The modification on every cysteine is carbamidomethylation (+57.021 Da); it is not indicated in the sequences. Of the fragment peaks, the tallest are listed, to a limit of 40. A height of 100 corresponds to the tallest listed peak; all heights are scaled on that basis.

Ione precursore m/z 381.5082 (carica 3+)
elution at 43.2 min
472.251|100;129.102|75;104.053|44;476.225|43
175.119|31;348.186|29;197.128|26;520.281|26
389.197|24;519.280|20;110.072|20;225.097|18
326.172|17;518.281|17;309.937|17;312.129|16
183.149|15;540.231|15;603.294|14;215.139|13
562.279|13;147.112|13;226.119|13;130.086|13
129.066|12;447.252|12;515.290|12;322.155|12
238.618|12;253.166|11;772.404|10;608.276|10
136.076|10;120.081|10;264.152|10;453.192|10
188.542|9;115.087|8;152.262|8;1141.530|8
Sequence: IRSDMSMM(+15.99)R (95%); or IRSDMSM(+15.99)MR (5%)
Modifications: oxidation on M8; Elemental formula: C43H79N15O15S3; Calculated mass: 1141.5042 Da; Error: -1.3 ppm; Matched intensity: 33%; Bonds covered: 5 of 8; Stretches of unproven order: I1-D4
Annotation, assuming the first:
175.119: y1
322.155: y2
453.192: y3
540.231: y4
472.251: b4
603.294: b5
389.197: y3-CH4SO
253.166: b2-NH3
104.053: imm. M

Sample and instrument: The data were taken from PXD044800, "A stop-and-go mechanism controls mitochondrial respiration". The sample was sourced from Saccharomyces cerevisiae. Cleaved with trypsin. What were the spectra measured on? Orbitrap Exploris 480.